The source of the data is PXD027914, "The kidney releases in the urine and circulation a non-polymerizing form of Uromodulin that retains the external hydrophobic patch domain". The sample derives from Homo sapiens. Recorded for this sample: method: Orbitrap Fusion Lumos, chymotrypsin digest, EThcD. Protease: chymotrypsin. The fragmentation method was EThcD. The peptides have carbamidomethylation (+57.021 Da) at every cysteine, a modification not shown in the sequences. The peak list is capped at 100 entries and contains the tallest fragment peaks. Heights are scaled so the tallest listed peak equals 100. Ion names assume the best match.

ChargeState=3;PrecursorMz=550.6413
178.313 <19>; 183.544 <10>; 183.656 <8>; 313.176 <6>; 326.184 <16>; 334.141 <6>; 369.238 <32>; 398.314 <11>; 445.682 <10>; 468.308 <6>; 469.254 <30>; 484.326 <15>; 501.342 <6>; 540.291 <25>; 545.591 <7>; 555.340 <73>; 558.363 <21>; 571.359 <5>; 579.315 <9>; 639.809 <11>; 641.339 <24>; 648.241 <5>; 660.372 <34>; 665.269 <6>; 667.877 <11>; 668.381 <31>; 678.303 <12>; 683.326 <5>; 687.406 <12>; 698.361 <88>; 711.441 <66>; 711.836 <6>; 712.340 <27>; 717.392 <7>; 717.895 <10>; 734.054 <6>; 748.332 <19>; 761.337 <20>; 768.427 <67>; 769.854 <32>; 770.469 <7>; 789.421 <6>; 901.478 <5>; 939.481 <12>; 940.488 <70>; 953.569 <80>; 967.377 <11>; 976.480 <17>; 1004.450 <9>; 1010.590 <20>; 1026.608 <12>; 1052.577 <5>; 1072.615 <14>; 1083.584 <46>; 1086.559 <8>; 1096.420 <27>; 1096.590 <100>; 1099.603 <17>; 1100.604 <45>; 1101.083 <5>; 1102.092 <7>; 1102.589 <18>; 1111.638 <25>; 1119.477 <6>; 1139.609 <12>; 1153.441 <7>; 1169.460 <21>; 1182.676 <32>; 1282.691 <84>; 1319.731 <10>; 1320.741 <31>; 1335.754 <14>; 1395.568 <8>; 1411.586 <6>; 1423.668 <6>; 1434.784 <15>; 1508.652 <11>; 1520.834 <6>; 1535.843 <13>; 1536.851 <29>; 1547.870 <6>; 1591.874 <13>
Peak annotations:
369.24	z3
468.31	z4
469.25	c4
484.33	y4
540.29	c5
555.34	z5
571.36	y5
641.34	c6
660.37	z12++
668.38	y12++
698.36	c7
711.44	z6
717.39	z13++
717.90	z13++ isotope
768.43	c14++
939.48	c9-H
940.49	c9
953.57	z8
1010.59	z9
1026.61	y9
1096.59	c10
1111.64	z10
1182.68	z11
1282.69	c12
1319.73	z12
1320.74	z12+H
1335.75	y12
1434.78	z13+H
1535.84	c14
1547.87	z14+H
Candidate peptides:
* SINHATGEIRSVRPL | very strong, 99%
Calculated monoisotopic mass: 1648.9009 Da; Bond coverage: 11 of 14; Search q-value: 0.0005; Protein: Protocadherin Fat 4 (FAT4, Q6V0I7); Position in protein: 2717-2731; Order not shown by the fragments: S1-I2, E8-I9, R13-P14